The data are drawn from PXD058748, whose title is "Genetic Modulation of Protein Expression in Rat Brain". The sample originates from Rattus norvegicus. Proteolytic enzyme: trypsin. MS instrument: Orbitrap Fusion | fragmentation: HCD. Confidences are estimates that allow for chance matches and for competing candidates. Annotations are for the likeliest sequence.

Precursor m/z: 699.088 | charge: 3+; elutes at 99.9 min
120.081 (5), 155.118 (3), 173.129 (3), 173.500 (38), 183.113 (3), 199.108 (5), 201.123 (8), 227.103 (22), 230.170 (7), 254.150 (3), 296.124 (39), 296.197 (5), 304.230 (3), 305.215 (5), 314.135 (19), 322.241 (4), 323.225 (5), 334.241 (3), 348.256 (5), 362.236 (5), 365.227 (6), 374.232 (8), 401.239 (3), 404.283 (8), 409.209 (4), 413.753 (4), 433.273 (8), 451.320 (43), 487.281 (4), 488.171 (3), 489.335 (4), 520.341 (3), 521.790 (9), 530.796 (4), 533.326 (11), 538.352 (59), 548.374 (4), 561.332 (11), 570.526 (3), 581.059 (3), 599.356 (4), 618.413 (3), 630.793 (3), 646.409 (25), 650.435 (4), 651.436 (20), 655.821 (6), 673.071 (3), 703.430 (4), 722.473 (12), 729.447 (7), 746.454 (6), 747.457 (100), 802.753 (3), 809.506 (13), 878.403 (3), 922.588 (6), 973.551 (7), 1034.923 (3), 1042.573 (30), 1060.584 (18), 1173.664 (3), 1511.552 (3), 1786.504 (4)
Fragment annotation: y1+ (451.320); y2+ (538.352); y3+ (651.436); y4+ (722.473); y5+ (809.506); y6+ (922.588); b1+ (404.283); b2+ (533.326); b3+ (646.409); b4+ (747.457); b6+ (973.551); b7+ (1060.584); b8+ (1173.664); y2-H2O+ (520.341); b4-H2O+ (729.447); b7-H2O+ (1042.573); a3+ (618.413); int. SI-CO (173.129); int. SI-H2O (183.113); int. TP (199.108); int. SI (201.123); int. PE (227.103); int. PES-H2O (296.124); int. PES (314.135); int. SILS (401.239); tag ion (305.215)
Putative peptide: [TMTpro]-VEITPESILSALSK[TMTpro] - high
Mods: a TMTpro tag on the N-terminus and a TMTpro tag on K14 | Monoisotopic mass: 2094.2433 Da | Intensity explained: 70% | Bonds covered: 12 of 13 | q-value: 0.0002 | Residues the ladder does not order: P5-E6